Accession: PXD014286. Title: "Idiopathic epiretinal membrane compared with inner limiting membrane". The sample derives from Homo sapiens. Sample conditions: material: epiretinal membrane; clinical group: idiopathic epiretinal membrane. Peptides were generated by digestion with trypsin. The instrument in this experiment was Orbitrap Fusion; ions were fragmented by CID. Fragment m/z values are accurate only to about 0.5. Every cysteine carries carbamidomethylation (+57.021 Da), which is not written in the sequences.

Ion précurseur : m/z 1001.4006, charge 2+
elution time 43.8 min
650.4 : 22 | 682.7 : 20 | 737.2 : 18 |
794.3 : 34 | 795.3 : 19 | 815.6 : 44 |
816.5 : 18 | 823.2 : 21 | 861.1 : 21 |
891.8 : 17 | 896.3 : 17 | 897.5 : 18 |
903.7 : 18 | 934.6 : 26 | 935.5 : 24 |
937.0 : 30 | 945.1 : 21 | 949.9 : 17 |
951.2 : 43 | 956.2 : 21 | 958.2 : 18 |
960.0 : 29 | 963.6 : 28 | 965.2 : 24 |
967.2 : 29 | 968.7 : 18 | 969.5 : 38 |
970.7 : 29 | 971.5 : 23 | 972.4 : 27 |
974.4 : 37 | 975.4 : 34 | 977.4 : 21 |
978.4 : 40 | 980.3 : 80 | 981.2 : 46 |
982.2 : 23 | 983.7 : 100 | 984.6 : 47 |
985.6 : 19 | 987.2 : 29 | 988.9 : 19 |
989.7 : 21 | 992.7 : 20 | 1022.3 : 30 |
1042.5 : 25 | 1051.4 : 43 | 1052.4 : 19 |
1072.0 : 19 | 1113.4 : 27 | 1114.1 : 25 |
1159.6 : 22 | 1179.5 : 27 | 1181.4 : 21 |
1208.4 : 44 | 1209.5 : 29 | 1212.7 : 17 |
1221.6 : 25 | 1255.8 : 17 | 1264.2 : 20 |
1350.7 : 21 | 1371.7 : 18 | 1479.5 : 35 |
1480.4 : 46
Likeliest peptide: SQCCSSLGAAWGSPCTLC
Estimated probability: 0.75
Other contenders: nothing close
Fragment matches: 650.4 y(5), 737.2 y(6), 794.3 y(7), 823.2 b(7), 951.2 b(9), 980.3 y(8), 981.2 y(8) isotope, 1022.3 b(10), 1051.4 y(9), 1052.4 y(9) isotope, 1179.5 y(11), 1208.4 b(11), 1209.5 b(11) isotope